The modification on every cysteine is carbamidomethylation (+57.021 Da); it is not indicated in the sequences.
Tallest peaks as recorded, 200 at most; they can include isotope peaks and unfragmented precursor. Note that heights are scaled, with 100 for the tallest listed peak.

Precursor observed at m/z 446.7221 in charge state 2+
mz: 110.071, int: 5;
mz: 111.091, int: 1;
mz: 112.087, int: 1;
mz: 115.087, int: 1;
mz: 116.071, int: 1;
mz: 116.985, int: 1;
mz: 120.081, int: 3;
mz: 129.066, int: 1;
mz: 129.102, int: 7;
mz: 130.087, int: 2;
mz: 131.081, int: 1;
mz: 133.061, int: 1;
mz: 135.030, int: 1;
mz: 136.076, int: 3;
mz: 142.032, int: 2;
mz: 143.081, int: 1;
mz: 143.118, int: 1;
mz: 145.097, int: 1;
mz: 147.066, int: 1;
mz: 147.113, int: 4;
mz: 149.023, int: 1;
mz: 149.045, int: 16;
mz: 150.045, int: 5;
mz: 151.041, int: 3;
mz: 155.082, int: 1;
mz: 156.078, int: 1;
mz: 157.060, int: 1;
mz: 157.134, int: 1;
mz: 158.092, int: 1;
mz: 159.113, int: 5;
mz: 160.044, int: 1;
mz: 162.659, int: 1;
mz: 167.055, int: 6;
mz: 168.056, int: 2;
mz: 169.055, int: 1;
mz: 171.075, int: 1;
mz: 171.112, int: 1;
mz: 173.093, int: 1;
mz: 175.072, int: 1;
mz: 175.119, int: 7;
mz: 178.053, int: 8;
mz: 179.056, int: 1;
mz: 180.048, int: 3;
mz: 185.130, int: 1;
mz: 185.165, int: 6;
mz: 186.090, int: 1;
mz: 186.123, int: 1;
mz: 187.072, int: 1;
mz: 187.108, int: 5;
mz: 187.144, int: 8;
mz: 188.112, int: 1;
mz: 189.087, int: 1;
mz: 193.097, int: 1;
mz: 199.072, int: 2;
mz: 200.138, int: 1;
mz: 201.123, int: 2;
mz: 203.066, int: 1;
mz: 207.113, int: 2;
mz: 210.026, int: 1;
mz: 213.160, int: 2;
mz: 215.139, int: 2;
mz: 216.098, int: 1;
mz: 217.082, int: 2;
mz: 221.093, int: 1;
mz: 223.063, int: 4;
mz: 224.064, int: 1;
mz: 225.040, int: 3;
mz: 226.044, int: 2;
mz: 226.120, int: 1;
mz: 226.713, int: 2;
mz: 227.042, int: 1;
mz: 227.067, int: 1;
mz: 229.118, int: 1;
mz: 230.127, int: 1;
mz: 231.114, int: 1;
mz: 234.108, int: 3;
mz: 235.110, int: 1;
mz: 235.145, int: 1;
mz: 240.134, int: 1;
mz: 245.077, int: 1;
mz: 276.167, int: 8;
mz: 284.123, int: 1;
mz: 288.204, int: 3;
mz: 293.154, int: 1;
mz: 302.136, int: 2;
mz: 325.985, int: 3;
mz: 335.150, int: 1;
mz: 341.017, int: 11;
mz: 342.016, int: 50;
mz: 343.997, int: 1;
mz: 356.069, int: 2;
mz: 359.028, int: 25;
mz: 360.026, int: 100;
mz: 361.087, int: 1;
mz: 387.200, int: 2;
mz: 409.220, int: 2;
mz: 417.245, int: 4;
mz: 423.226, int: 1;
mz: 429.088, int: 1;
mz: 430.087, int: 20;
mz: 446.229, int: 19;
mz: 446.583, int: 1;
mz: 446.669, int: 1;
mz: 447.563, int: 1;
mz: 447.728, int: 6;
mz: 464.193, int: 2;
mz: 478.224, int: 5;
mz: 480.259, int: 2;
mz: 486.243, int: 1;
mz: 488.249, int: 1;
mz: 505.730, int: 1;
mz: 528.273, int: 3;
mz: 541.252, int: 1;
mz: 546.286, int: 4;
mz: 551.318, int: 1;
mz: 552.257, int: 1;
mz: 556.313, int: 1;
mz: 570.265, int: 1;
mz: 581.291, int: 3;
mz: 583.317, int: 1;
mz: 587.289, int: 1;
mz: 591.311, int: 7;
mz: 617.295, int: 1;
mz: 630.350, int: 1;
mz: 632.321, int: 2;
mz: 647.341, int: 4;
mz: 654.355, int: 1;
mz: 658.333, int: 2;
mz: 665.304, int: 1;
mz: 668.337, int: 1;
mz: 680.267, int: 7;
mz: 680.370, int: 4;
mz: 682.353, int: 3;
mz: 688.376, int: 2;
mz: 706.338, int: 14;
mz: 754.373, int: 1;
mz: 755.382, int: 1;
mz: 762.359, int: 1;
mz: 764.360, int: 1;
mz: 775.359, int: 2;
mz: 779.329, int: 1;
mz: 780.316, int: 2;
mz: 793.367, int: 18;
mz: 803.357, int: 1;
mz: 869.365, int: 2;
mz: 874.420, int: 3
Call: VSDLSDTR - 99%
PTMs: none; Precursor error: -0.1 ppm; Share of listed intensity explained: 14%; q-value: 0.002; Organism: Homo sapiens; Neutral mass: 891.430 Da
Peak assignments:
imm. R-NH3	112.087
y1-NH3	158.092
a2	159.113
y1	175.119
b2	187.108
b2 isotope	188.112
y2	276.167
b3-H2O	284.123
b3	302.136
y4	478.224
y5	591.311
y6	706.338
y7-H2O	775.359
y7	793.367

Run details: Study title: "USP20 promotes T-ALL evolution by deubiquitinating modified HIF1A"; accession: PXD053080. The sample was taken from Homo sapiens. Proteins were subjected to digestion with trypsin. Source instrument: Orbitrap Exploris 480. These are deconvoluted peaks, so an ion of higher charge, the precursor included, can appear at its 1+ m/z.